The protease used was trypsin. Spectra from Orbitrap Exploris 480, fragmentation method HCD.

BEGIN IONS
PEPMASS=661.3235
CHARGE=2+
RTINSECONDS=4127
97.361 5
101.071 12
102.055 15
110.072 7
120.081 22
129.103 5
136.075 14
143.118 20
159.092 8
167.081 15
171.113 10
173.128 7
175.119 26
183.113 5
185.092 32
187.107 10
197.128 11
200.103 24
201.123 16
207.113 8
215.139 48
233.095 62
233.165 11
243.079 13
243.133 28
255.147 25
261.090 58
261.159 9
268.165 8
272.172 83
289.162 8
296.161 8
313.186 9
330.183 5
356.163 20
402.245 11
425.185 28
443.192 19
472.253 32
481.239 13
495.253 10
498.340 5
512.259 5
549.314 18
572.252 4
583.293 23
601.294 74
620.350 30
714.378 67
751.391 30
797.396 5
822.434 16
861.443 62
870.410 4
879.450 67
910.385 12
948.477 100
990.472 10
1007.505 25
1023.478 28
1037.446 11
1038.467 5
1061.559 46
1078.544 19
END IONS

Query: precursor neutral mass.
1320.632 Da, the result of (m/z minus 1.00728) times 2.

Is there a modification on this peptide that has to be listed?
Nope.

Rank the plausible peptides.
- EMLSFIEAEPR	0.99

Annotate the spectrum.
y1 at 175.119, y2 at 272.172, y4 at 472.253, y5 at 601.294, y6 at 714.378, y7 at 861.443, y8 at 948.477, y9 at 1061.559, b2 at 261.090, y2-NH3 at 255.147, b2-H2O at 243.079, b3-H2O at 356.163, b4-H2O at 443.192, a1 at 102.055, a2 at 233.095, LS-CO internal at 173.128, LS-H2O internal at 183.113, LS internal at 201.123, FI-CO internal at 233.165, FI internal at 261.159, immonium F at 120.081
Probable co-eluting peptide: ELAQGAMAFLNR (2+), giving b2 at 243.133, y2 at 289.162, y3 at 402.245, y4 at 549.314, y5 at 620.350, y6 at 751.391, y8 at 879.450, y9 at 1007.505, y10 at 1078.544